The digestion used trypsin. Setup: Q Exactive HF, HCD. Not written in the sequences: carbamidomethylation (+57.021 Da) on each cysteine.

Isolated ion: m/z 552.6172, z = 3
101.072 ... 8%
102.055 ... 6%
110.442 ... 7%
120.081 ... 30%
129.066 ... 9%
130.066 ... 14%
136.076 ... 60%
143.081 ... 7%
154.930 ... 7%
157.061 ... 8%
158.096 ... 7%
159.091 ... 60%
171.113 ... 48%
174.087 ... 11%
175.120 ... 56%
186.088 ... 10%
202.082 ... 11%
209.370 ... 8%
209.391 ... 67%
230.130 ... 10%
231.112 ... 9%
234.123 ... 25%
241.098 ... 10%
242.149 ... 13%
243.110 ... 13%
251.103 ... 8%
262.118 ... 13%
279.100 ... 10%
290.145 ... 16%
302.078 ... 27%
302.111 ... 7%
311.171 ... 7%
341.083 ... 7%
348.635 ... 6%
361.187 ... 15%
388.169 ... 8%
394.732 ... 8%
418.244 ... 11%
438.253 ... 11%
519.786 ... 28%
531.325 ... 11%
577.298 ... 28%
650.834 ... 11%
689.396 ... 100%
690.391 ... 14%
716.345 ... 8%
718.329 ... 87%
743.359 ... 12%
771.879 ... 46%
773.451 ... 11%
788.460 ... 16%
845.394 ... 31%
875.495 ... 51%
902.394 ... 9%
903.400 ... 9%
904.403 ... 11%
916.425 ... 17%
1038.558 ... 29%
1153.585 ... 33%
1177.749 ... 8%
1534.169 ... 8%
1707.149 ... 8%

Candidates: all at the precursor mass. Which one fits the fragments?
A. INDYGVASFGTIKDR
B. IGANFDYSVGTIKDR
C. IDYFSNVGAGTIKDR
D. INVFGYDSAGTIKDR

Option B, IGANFDYSVGTIKDR.

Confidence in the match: very strong
Fragment annotation:
| m/z | ion |
|---|---|
| 101.072 | int. GA-CO |
| 120.081 | imm. F |
| 129.066 | int. GA |
| 136.076 | imm. Y |
| 171.113 | b2 |
| 175.120 | y1 |
| 186.088 | int. AN |
| 234.123 | int. NF-CO |
| 242.149 | b3 |
| 243.110 | int. GAN |
| 251.103 | int. YS |
| 262.118 | int. NF |
| 279.100 | int. DY |
| 290.145 | y2 |
| 394.732 | y7++ |
| 418.244 | y3 |
| 438.253 | y8++ |
| 519.786 | y9++ |
| 531.325 | y4 |
| 577.298 | y10++ |
| 650.834 | y11++ |
| 689.396 | y6 |
| 743.359 | y13++ |
| 771.879 | y14++ |
| 788.460 | y7 |
| 875.495 | y8 |
| 1038.558 | y9 |
| 1153.585 | y10 |